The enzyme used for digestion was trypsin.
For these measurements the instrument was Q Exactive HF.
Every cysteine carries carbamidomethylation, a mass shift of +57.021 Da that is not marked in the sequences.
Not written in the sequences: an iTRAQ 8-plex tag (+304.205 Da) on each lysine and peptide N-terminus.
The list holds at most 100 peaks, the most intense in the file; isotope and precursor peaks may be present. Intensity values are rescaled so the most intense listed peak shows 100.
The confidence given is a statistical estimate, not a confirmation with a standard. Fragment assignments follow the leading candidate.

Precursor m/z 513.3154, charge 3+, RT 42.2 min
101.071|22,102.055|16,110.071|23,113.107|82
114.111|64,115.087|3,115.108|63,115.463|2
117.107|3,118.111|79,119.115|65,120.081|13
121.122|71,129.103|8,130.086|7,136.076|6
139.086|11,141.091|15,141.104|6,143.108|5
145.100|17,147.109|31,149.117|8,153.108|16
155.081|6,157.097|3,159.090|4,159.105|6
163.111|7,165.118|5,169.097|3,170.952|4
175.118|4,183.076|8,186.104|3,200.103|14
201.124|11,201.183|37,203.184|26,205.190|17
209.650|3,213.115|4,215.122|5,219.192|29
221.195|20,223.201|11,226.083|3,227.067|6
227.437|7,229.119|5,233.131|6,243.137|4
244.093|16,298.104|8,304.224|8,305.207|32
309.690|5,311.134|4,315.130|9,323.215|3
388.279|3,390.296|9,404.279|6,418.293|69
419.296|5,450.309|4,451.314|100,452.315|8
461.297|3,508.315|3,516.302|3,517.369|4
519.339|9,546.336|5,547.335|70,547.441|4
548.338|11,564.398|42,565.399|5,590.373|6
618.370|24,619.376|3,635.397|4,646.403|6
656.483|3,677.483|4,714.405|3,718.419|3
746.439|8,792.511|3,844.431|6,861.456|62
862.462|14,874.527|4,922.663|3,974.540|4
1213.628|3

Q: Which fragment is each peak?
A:
ion	m/z
y1 +K	451.314
y2 +L	564.398
y3 +L	677.483
y4 +D	792.511
b1 +I	418.293
b2 +E	547.335
b3 +A	618.370
b4 +Q	746.439
b5 +D	861.456
b6 +L	974.540
b5-NH3	844.431
a1	390.296
a2	519.339
a3	590.373
internal AQ	200.103
internal DL-CO	201.124
internal DL	229.119
internal QD	244.093
internal AQD	315.130
Imm-Q	101.071
Imm-E	102.055
reporter	113.107
reporter	114.111
reporter	115.108
reporter	117.107
reporter	118.111
reporter	119.115
reporter	121.122
b1 isotope	419.296
y1 isotope	452.315
b2 isotope	548.338
y2 isotope	565.399
b3 isotope	619.376
b5 isotope	862.462

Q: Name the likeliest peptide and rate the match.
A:
  IEAQDLLK: near certain

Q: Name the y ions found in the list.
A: y1, y2, y3 and y4.

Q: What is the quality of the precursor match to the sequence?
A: The calculated m/z comes out at 513.3185, for an error of -6.0 ppm.

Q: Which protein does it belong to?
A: Tyrosine-protein kinase (A0A8C2PBU7), residues 500 to 507; number of other genes with the same peptide: 6.